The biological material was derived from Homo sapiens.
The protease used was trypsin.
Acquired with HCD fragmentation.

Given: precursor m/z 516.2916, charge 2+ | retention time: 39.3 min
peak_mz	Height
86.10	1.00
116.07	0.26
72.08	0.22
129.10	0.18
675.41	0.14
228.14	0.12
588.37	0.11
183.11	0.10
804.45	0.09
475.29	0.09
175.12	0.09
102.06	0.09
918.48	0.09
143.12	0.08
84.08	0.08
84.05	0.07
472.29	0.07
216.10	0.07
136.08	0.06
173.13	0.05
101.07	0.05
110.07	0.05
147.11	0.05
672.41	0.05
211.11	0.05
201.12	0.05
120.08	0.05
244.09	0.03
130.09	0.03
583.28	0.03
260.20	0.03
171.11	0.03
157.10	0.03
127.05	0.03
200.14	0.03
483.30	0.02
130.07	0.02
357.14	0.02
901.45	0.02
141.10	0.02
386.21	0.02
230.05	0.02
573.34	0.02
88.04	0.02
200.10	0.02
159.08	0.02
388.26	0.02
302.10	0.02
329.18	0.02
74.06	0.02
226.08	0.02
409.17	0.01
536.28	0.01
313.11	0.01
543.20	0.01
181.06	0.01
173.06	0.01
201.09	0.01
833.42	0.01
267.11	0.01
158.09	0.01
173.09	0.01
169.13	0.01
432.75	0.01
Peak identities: 84.05: E-H2O immonium; 84.08: K-NH3 immonium; 86.10: L/I immonium; 101.07: Q immonium; 102.06: E immonium; 129.10: y1-H2O; 130.09: y1-NH3; 147.11: y1; 173.13: int. SL-CO; 183.11: int. SL-H2O; 200.14: a2; 201.12: int. SL; 211.11: b2-NH3; 216.10: int. SQ; 226.08: int. NE-H2O; 228.14: b2; 244.09: int. NE; 260.20: y2; 329.18: a3; 388.26: y3; 475.29: y4; 588.37: y5; 675.41: y6; 804.45: y7; 901.45: y8-NH3; 918.48: y8
Suggested sequence: INESLSQLK, moderate or INQ[Deamidated]SLSQLK, very low